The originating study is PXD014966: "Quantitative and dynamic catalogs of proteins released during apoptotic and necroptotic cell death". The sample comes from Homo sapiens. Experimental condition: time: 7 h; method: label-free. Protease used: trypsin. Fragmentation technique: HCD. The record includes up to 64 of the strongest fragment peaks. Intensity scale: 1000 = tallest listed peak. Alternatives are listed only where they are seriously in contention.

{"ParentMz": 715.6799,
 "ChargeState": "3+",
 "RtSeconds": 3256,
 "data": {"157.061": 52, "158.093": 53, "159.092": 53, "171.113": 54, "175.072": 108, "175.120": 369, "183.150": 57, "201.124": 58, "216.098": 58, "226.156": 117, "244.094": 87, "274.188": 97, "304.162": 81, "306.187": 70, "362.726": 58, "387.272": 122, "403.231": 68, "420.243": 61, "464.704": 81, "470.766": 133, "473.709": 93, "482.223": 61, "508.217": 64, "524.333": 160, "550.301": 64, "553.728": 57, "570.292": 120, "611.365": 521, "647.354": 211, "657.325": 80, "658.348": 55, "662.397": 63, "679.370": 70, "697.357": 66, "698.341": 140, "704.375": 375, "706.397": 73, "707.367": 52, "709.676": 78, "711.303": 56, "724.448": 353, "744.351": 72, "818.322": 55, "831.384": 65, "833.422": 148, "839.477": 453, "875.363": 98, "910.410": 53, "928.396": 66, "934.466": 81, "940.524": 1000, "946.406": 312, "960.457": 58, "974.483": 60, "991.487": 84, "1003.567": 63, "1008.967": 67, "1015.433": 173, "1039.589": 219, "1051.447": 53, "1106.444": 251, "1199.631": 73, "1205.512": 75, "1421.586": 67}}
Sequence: KPTDGASSSN(deam)C(cam)VTDISHLVR (99%)
Error: +0.5 ppm | Explained intensity: 71% | Cleavages seen: 16 of 19 | Protein: Nuclear autoantigenic sperm protein (NASP, P49321) | Position in protein: 698-717 | Species: Homo sapiens | Residues whose order the peaks leave open: T3-A6
Peaks accounted for: 940.52 is y8, 611.37 is y5, 839.48 is y7, 175.12 is y1, 724.45 is y6, 946.41 is b10, 1106.44 is b11, 1039.59 is y9, 524.33 is y4, 470.77 is y8(2+), 387.27 is y3, 570.29 is b6, 226.16 is b2, 175.07 is internal-SS, 274.19 is y2, 473.71 is b10(2+), 244.09 is internal-DGA, 464.70 is b10-H2O(2+), 657.33 is b7, 709.68 is prec-H2O(3+), 1205.51 is b12, 1199.63 is y10, 744.35 is b8, 306.19 is y5(2+), 1008.97 is y19(2+), 1421.59 is b14, 928.40 is b10-H2O, 831.38 is b9, 420.24 is y7(2+), 482.22 is b5-NH3, 216.10 is internal-GAS, 201.12 is internal-VT, 960.46 is y18(2+), 362.73 is y6(2+), 553.73 is b11(2+), 711.30 is b14(2+), 158.09 is y1-NH3, 157.06 is internal-SS-H2O